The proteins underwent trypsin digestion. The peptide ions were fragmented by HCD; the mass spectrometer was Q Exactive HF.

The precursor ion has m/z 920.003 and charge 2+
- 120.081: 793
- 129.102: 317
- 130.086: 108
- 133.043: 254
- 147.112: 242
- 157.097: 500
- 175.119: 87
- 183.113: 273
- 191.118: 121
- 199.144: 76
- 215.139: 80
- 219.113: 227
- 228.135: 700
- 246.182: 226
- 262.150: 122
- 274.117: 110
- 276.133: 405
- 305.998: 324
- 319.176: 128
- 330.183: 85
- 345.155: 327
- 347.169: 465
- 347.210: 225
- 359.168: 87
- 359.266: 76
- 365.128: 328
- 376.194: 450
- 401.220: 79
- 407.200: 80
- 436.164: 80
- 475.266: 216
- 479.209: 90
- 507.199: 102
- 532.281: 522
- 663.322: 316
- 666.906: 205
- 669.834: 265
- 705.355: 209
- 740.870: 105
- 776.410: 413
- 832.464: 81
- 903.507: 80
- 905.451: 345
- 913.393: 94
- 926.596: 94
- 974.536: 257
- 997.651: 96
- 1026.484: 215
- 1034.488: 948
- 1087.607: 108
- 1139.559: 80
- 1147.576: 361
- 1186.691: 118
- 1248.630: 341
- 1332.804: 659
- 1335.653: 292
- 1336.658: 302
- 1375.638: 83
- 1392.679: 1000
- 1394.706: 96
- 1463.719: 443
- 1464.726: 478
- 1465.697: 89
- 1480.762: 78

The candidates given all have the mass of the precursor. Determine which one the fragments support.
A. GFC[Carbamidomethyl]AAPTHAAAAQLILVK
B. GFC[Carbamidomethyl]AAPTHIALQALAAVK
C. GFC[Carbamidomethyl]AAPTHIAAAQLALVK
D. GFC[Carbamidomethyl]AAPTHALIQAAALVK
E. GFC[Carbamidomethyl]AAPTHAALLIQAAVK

The answer is D.

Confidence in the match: 0.98
Ion assignments: 1392.679 -> b(14)-NH3, 120.081 -> imm F, 1332.804 -> y(13), 1464.726 -> b(15)-NH3 isotope, 1463.719 -> b(15)-NH3, 365.128 -> b(3), 129.102 -> y(1)-H2O, 669.834 -> b(13) 2+, 133.043 -> imm C(cam), 147.112 -> y(1), 246.182 -> y(2), 1026.484 -> b(10), 705.355 -> b(14) 2+, 666.906 -> y(13) 2+, 130.086 -> y(1)-NH3, 740.870 -> b(15) 2+, 507.199 -> b(5), 997.651 -> y(10), 913.393 -> b(9), 926.596 -> y(9), 479.209 -> a(5), 1139.559 -> b(11), 436.164 -> b(4), 1480.762 -> b(15), 359.266 -> y(3)